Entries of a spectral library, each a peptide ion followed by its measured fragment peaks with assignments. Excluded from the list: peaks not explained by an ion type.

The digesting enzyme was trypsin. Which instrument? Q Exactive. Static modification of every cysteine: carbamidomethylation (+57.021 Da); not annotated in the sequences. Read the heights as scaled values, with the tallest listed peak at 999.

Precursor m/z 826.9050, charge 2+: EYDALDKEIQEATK
129.103	791	y1-H2O
130.086	310	y1-NH3
136.076	782	imm Y
147.113	647	y1
230.151	72	y2-H2O
248.161	359	y2
265.119	983	a2
275.102	600	b2-H2O
319.198	237	y3
390.130	885	b3-H2O
408.142	158	b3
430.231	127	y4-H2O
448.241	244	y4
461.167	389	b4-H2O
479.178	161	b4
486.257	85	int. LDKE
559.275	101	y5-NH3
576.300	283	y5
689.382	169	y6
818.420	768	y7
946.415	189	b8-H2O
946.522	511	y8
1061.551	999	y9
1174.626	518	y10
1245.674	161	y11
How sure: 99%

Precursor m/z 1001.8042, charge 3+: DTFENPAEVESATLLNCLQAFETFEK
215.139	42	int. TL
217.082	72	b2
221.129	44	int. TF-CO
227.176	38	int. LL
244.094	41	int. EN
249.123	127	int. TF
258.145	82	y2-H2O
275.081	90	int. NC
277.119	207	int. FE
298.140	238	int. PAE
346.140	311	b3-H2O
360.155	63	int. TFE-H2O
364.151	58	b3
378.166	116	int. TFE
388.165	99	int. LNC
391.161	191	int. FEN
397.209	129	int. PAEV
402.182	36	int. CLQ
412.183	78	int. ENPA
423.225	172	y3
475.185	42	b4-H2O
493.194	119	b4
524.272	382	y4
526.250	137	int. PAEVE
589.227	43	b5-H2O
590.212	67	b5-NH3
607.235	152	b5
613.287	59	int. PAEVES
635.304	54	y5-H2O
653.315	319	y5
758.301	85	b7-NH3
775.327	71	b7
800.383	485	y6
871.421	743	y7
886.362	56	b8-H2O
887.344	88	b8-NH3
904.369	256	b8
981.464	60	y8-H2O
982.456	298	y8-NH3
985.429	46	b9-H2O
986.416	131	b9-NH3
999.481	496	y8
1003.436	215	b9
1112.564	448	y9
1115.456	38	b10-NH3
1132.480	73	b10
1201.493	38	b11-H2O
1255.573	27	y10-NH3
1272.596	350	y10
1369.613	133	y11-NH3
1373.583	83	b13-H2O
1386.637	999	y11
1482.695	44	y12-NH3
1499.720	514	y12
1612.795	94	y13
1713.839	50	y14
2000.956	24	y17
How sure: 99%

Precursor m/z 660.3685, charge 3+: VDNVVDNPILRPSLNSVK
129.102	333	y1-H2O
130.086	338	y1-NH3
147.112	463	y1
187.107	383	a2
215.102	612	b2
246.180	91	y2
301.151	113	a3
311.134	88	b3-H2O
312.123	101	b3-NH3
313.186	55	int. NVV
329.145	903	b3
333.211	96	y3
400.217	151	a4
426.198	75	int. VDNP
428.212	165	b4
447.254	45	y4
744.424	182	y7
883.492	49	y8-NH3
900.522	89	y8
1013.599	169	y9
1223.747	999	y11
1320.749	128	y12-NH3
1337.792	825	y12
1435.796	90	y13-NH3
1452.802	667	y13
1551.885	895	y14
How sure: 99%

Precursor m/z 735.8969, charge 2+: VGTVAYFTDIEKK
120.081	117	imm F
129.103	173	a2
130.086	41	y1-NH3
136.076	119	imm Y
143.118	22	int. VA-CO
147.113	88	y1
157.097	78	b2
159.077	44	int. GT
171.113	49	int. VA
173.129	120	int. TV-CO
183.113	30	int. TV-H2O
201.124	60	int. TV
207.113	37	int. AY-CO
230.151	25	a3
235.109	41	int. AY
240.135	470	b3-H2O
249.123	49	int. FT
254.150	41	int. TVA-H2O
257.198	14	y2-H2O
258.145	301	b3
272.161	18	int. TVA
275.208	144	y2
283.145	36	int. YF-CO
311.140	20	int. YF
329.182	134	int. GTVA
330.167	14	int. TDI
334.177	14	int. VAY
339.203	92	b4-H2O
346.141	28	int. FTD-H2O
364.150	71	int. FTD
382.177	25	int. AYF
386.240	70	y3-H2O
404.250	109	y3
410.240	78	b5-H2O
428.251	85	b5
459.210	28	int. TDIE
477.235	43	int. FTDI
517.336	169	y4
527.215	52	int. YFTD
557.795	19	y9++
573.303	25	b6-H2O
632.364	87	y5
727.388	12	prec-NH3++
733.410	283	y6
880.479	600	y7
1025.529	59	y8-H2O
1043.542	780	y8
1096.570	50	y9-H2O
1114.580	999	y9
1213.646	159	y10
1314.696	23	y11
1371.711	57	y12
How sure: 99%